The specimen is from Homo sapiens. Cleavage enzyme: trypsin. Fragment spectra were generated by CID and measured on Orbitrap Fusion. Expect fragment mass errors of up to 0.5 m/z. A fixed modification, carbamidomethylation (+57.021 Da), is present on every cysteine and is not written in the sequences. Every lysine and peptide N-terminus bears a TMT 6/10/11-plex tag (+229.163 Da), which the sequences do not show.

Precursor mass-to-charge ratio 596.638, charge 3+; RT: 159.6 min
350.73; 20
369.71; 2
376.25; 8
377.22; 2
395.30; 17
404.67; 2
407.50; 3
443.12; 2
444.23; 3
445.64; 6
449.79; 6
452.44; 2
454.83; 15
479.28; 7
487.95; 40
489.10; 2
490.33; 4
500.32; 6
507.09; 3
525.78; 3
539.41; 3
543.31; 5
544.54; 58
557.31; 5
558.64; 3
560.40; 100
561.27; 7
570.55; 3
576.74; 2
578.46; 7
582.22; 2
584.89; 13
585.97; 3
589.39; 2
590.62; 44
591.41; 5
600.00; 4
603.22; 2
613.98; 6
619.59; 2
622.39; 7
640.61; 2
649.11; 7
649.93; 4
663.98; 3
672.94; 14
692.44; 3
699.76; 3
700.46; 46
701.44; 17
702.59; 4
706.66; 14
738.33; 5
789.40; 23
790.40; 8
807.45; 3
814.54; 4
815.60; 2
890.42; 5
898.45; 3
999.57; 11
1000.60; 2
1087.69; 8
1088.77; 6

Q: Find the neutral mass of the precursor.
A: The expression (m/z − 1.00728) × 3 evaluates to 1786.892 Da.

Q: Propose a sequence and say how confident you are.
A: TFLFCTPFTPDGR, firm

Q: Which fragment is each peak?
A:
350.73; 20 none
369.71; 2 none
376.25; 8 none
377.22; 2 none
395.30; 17 y7++
404.67; 2 none
407.50; 3 none
443.12; 2 none
444.23; 3 y4
445.64; 6 none
449.79; 6 none
452.44; 2 none
454.83; 15 none
479.28; 7 none
487.95; 40 none
489.10; 2 none
490.33; 4 none
500.32; 6 none
507.09; 3 none
525.78; 3 y9++
539.41; 3 none
543.31; 5 none
544.54; 58 none
557.31; 5 none
558.64; 3 none
560.40; 100 none
561.27; 7 none
570.55; 3 none
576.74; 2 none
578.46; 7 none
582.22; 2 none
584.89; 13 none
585.97; 3 none
589.39; 2 none
590.62; 44 parent-H2O+++
591.41; 5 none
600.00; 4 none
603.22; 2 none
613.98; 6 none
619.59; 2 none
622.39; 7 none
640.61; 2 none
649.11; 7 none
649.93; 4 none
663.98; 3 none
672.94; 14 b9++
692.44; 3 y6
699.76; 3 none
700.46; 46 none
701.44; 17 none
702.59; 4 none
706.66; 14 none
738.33; 5 b4
789.40; 23 y7
790.40; 8 y7 iso1
807.45; 3 none
814.54; 4 none
815.60; 2 none
890.42; 5 y8
898.45; 3 b5
999.57; 11 b6
1000.60; 2 b6 iso1
1087.69; 8 none
1088.77; 6 none

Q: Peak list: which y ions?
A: y4, y6, y7, y8 and y9.

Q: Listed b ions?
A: b4, b5, b6 and b9.

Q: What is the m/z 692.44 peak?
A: You are looking at y6 at m/z 692.44, which corresponds to the last 6 residues (FTPDGR), charge 1+.